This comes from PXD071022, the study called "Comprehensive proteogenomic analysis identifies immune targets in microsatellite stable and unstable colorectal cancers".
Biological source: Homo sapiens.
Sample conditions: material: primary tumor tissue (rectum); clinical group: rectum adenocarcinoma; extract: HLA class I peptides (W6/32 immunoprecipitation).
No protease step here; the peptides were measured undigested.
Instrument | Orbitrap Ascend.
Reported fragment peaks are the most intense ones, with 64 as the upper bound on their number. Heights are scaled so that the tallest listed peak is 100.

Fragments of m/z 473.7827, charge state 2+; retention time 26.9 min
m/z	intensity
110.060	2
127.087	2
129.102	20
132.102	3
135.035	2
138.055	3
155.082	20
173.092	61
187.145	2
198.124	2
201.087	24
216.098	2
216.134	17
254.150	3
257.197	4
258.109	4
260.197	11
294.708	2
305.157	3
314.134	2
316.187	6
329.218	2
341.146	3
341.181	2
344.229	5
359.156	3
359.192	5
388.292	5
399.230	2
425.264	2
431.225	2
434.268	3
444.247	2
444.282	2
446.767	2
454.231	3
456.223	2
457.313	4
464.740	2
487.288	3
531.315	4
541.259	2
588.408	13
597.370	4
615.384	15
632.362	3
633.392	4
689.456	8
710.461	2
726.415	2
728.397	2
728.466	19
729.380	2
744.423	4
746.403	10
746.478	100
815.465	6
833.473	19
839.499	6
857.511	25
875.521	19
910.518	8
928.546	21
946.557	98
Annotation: y(1) +L (132.10), y(2) +K (260.20), y(3) +K (388.29), y(5) +LS (588.41), y(5) 2+ (294.71), y(6) +T (689.46), y(7) +G (746.48), y(8) +E (875.52), b(2) +AE (201.09), b(3) +G (258.11), b(4) +T (359.16), b(8) (815.47), y(4)-H2O (457.31), y(7)-H2O (728.47), y(8)-H2O (857.51), b(4)-H2O (341.15), b(5)-H2O (454.23), b(6)-H2O (541.26), b(8)-H2O 2+ (399.23), a(2) (173.09), precursor (946.56), int(SK-H2O) (198.12), int(SK) (216.13), int(KK) (257.20), int(LSK) (329.22), int(SKK) (344.23), int(GTLS) (359.19)
Putative IDs:
- AEGTLSKKL (0.99)
Mods: none | Elemental formula: C41H75N11O14 | Calculated monoisotopic mass: 945.5495 Da | Intensity explained: 70% | Bonds covered: 7 of 8 | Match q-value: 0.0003 | Species: Homo sapiens | Precursor neutral mass: 945.551 Da | Residues the ladder does not order: L5-S6
Apparently also in the isolation window: AENTSKPSL [z=2] - y(3) (316.19), y(4) (444.28), y(5) (531.32), y(6) (632.36), y(7) (746.40)